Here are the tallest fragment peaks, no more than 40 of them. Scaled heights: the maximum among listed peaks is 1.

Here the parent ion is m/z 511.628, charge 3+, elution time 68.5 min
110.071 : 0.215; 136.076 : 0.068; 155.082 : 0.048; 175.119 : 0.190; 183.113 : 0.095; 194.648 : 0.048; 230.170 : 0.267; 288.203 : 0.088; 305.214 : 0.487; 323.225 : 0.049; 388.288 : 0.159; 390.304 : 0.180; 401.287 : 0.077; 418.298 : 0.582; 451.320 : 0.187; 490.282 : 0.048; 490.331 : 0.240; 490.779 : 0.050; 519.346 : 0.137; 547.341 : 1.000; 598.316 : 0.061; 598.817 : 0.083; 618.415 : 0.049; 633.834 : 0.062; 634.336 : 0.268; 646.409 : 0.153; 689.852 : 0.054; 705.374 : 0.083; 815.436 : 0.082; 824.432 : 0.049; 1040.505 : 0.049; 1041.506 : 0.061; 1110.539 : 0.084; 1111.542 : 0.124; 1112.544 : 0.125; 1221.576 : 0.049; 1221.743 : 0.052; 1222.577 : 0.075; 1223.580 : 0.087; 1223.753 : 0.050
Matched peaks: y1 +R = 175.119, y2 +I = 288.203, y3 +L = 401.287, y7 = 815.436, b2 +GK[TMTpro] = 490.331, tag ion = 305.214
Likeliest peptide: GK[TMTpro]LDGNQDLIR 0.85
PTMs: a TMTpro tag on K2; Chemical formula: C59[13C]7H114N18[15N]2O21; Monoisotopic mass: 1531.8643 Da; Matched intensity: 20%; From protein: Isocitrate dehydrogenase [NADP], mitochondrial (IDH2, P48735); Protein positions: 383-393; Protein's organism: Homo sapiens; Observed mass: 1531.862 Da; Order not fixed by the main ion series: G1-K2, L3-D4, G5-D8

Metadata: The sample is from Homo sapiens. enzyme=trypsin. Measured on Orbitrap Exploris 480 (HCD).